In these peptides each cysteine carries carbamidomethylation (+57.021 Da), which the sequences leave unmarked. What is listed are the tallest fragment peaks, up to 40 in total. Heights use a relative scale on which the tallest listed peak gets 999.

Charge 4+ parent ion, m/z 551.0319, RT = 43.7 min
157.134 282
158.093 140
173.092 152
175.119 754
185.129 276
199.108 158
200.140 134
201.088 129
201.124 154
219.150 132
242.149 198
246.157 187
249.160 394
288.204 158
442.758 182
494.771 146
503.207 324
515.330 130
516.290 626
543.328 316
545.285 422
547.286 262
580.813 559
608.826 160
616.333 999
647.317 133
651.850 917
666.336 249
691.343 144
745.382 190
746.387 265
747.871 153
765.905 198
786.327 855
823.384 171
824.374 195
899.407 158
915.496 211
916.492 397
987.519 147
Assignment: DGSKDPADLAAEFGRQPSAIR
Confidence in the match: secure
Other candidates: none close
PTMs: none; Elemental formula: C93H149N29O33; Calculated monoisotopic mass: 2200.0873 Da; Precursor mass error: +5.1 ppm; Explained intensity: 60%; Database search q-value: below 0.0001; Protein match: Uncharacterized protein (OGH68_18175, A0ABY6I883); Protein's organism: Streptomyces peucetius; Observed mass: 2200.098 Da; Stretches of unproven order: D1-D5, P6-A7, G14-Q16, P17-A19
Fragment assignments:
- 175.119: y1
- 288.204: y2
- 543.328: y5
- 442.758: y8 2+
- 516.290: y9 2+
- 580.813: y10 2+
- 616.333: y11 2+
- 651.850: y12 2+
- 765.905: y14 2+
- 503.207: b5
- 786.327: b8
- 899.407: b9
- 158.093: y1-NH3
- 157.134: internal LA-CO
- 173.092: internal AE-CO
- 185.129: internal LA
- 201.088: internal AE

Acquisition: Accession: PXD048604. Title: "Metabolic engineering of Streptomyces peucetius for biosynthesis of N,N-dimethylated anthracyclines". The sample was prepared from Streptomyces peucetius subsp. caesius. Digestion was done with trypsin. Measured on Q Exactive HF (HCD).